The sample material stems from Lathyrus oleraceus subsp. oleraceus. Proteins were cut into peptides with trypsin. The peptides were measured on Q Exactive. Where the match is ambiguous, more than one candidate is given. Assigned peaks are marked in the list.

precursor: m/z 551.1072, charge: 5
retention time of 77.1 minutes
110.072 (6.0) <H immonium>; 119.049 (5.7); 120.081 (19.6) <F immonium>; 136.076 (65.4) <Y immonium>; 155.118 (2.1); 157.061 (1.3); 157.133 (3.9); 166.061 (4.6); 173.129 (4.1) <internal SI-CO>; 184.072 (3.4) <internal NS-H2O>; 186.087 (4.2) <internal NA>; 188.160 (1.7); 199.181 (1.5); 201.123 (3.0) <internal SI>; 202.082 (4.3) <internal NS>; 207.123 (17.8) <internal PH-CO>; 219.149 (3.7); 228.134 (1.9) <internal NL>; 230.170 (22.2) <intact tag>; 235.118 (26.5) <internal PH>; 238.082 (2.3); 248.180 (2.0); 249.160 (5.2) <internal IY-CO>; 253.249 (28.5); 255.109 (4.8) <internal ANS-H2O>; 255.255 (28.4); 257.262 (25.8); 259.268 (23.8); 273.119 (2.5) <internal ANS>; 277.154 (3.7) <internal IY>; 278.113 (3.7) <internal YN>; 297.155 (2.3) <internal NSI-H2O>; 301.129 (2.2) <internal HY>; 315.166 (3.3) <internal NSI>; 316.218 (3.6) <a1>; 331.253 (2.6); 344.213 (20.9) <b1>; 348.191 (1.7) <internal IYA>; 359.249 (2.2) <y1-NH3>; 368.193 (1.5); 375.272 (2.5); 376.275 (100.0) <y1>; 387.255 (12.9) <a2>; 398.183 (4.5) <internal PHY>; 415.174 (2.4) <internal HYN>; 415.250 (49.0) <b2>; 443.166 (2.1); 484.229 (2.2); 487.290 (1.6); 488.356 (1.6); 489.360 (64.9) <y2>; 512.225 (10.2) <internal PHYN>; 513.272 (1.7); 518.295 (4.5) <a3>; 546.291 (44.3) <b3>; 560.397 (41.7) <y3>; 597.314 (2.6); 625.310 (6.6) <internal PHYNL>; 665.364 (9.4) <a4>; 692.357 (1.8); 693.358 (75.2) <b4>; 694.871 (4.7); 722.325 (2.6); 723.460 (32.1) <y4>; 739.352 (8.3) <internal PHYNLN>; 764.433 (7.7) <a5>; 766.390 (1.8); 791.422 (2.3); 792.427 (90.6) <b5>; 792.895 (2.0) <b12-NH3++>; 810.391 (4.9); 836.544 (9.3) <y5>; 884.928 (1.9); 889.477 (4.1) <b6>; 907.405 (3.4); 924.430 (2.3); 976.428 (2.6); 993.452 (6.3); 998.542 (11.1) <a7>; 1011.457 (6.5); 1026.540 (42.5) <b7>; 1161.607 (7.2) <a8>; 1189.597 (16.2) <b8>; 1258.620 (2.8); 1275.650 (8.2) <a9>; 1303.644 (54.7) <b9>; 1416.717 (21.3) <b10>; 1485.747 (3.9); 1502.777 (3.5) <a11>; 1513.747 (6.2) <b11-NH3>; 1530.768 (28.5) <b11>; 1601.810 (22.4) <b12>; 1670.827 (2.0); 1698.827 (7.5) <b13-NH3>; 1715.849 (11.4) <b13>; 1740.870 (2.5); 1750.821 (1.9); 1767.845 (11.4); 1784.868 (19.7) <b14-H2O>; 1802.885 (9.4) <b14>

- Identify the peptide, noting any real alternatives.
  {"[+229.1629]-NAMFVPHYNLNANSIIYALK[+229.1629]": "99%"}